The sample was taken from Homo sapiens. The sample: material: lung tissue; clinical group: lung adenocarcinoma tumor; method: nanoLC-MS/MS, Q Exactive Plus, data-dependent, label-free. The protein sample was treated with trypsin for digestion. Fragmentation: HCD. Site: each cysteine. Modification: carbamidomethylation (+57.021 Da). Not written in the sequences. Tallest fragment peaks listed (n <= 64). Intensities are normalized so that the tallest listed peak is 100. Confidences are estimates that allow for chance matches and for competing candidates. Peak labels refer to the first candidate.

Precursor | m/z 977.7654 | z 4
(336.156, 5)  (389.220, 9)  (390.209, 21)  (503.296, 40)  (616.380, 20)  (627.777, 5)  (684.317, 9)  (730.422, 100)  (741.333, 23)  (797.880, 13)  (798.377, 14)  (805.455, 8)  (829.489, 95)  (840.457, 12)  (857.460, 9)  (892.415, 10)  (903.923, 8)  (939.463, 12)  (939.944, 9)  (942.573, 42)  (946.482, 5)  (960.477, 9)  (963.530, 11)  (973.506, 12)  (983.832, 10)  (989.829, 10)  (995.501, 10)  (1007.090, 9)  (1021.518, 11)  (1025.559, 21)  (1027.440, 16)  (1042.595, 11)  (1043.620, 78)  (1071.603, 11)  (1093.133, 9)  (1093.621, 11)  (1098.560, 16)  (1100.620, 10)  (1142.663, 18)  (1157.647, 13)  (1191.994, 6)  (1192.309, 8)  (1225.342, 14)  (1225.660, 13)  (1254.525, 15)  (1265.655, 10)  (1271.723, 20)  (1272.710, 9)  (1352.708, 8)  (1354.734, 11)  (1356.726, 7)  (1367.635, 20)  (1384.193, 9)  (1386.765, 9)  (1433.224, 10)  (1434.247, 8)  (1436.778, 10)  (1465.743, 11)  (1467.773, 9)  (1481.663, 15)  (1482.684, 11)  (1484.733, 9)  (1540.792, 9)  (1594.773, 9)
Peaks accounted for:
| m/z | ion |
|---|---|
| 336.156 | b3 |
| 390.209 | y3 |
| 503.296 | y4 |
| 616.380 | y5 |
| 627.777 | b11(2+) |
| 684.317 | b12(2+) |
| 730.422 | y6 |
| 741.333 | b13(2+) |
| 797.880 | b14(2+) |
| 798.377 | b14(2+) 13C |
| 829.489 | y7 |
| 903.923 | b16-18(2+) |
| 939.944 | b17-17(2+) |
| 942.573 | y8 |
| 973.506 | prec-17(4+) |
| 1007.090 | y18(2+) |
| 1042.595 | y19(2+) |
| 1043.620 | y9 |
| 1093.133 | y20(2+) |
| 1157.647 | y21(2+) |
| 1225.342 | y33(3+) |
| 1254.525 | b11 |
| 1271.723 | y11 |
| 1367.635 | b12 |
| 1386.765 | y12 |
| 1433.224 | b26(2+) |
| 1481.663 | b13 |
| 1594.773 | b14 |
Sequence: AYTNFDAERDALNIETAIKTKGVDEVTIVNILTNR
Confidence in the match: 0.99
Calculated mass: 3907.0327 Da | Error: -0.1 ppm | Explained intensity: 63% | Source protein: Annexin A2 (ANXA2, P07355) | Residues: 29-63